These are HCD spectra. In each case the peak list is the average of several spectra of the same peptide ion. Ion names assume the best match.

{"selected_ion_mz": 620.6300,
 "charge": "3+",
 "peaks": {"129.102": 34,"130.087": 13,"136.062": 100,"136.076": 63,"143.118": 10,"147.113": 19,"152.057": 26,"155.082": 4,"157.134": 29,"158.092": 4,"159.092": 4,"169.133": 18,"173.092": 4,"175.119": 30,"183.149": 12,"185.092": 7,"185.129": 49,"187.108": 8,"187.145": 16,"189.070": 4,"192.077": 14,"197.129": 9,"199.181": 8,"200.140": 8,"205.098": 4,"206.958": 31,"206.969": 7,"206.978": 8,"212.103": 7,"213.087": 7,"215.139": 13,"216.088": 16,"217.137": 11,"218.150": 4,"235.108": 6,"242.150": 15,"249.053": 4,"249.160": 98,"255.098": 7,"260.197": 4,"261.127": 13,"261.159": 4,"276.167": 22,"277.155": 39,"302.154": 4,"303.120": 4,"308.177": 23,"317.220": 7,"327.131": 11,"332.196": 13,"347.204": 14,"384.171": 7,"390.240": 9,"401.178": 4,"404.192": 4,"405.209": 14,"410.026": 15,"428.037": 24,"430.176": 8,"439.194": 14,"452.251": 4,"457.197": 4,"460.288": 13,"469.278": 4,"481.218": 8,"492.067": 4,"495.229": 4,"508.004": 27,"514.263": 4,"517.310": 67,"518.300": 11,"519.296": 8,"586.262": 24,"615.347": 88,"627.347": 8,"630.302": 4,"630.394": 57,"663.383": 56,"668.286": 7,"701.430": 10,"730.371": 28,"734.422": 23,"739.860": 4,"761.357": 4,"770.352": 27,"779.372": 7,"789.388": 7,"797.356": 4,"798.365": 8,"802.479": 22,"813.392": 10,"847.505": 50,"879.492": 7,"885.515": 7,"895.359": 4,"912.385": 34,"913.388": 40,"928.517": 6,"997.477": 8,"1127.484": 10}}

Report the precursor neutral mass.
In daltons, 1858.868, from (m/z − 1.00728) × 3.

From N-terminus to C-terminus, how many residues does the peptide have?
Residue count: 19.

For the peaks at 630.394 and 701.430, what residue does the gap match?
The spacing of 71.036 matches alanine (A), whose residue mass is 71.037.

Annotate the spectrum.
* 517.31 = y5
* 630.39 = y6
* 185.13 = b2
* 175.12 = y1
* 157.13 = a2
* 802.48 = y8
* 347.20 = y3
* 460.29 = y4
* 701.43 = y7
* 813.39 = b10-H3PO4
* 789.39 = y17-H3PO4++
* 885.52 = y9-CH4SO
* 739.86 = y16-H3PO4++
* 469.28 = b6
* 158.09 = y1-NH3

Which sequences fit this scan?
LAVGGAS[Phospho]M[Oxidation]GAM[Oxidation]TALGITAR - 98%

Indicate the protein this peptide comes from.
Esterase YjfP (yjfP, P39298), residues 109 to 127.